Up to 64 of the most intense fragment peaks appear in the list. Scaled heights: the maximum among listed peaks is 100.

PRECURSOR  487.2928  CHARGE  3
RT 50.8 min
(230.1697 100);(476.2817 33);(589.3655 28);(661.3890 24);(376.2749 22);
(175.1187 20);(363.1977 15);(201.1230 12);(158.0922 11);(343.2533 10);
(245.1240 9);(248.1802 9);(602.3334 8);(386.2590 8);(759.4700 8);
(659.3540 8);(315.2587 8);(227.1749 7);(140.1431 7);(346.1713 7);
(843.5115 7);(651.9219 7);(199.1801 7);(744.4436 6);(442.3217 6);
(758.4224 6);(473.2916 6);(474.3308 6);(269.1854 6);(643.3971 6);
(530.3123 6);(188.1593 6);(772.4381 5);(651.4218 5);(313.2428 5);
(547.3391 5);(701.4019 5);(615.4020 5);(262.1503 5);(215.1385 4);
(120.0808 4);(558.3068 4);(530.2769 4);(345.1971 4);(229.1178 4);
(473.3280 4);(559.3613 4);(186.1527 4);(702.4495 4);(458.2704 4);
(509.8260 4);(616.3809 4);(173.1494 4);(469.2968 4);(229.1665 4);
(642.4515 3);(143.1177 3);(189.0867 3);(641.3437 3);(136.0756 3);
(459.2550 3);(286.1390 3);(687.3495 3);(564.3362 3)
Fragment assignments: 175.1187 (y1), 262.1503 (y2), 363.1977 (y3), 476.2817 (y4), 589.3655 (y5), 702.4495 (y6), 759.4700 (y7), 616.3809 (y9++), 229.1178 (b2), 701.4019 (b4), 758.4224 (b5), 158.0922 (y1-NH3), 245.1240 (y2-NH3), 346.1713 (y3-NH3), 458.2704 (y4-H2O), 459.2550 (y4-NH3), 201.1230 (a2), 286.1390 (internal DGL), 530.3123 (internal K[+229.1629]DG), 602.3334 (internal EK[+229.1629]D), 643.3971 (internal K[+229.1629]DGL), 659.3540 (internal EK[+229.1629]DG), 230.1697 (cleaved tag)
Putative peptide: VEK[+229.1629]DGLILTSR (very strong)
Formula: C61[13C]4H115N16[15N]O20
Monoisotopic mass: 1458.8609 Da
Mass error: -3.0 ppm
Backbone bonds with an ion: 8 of 10
Protein: Parkinson disease protein 7 homolog (Park7, Q99LX0)
Organism: Mus musculus
Residues the ladder does not order: V1-E2, K3-D4

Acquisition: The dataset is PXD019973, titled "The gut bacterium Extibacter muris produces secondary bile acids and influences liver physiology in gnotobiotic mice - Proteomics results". Sample organism: Mus musculus. The sample: material: liver. Protein cleavage by trypsin. Mass spectrometer: Q Exactive HF.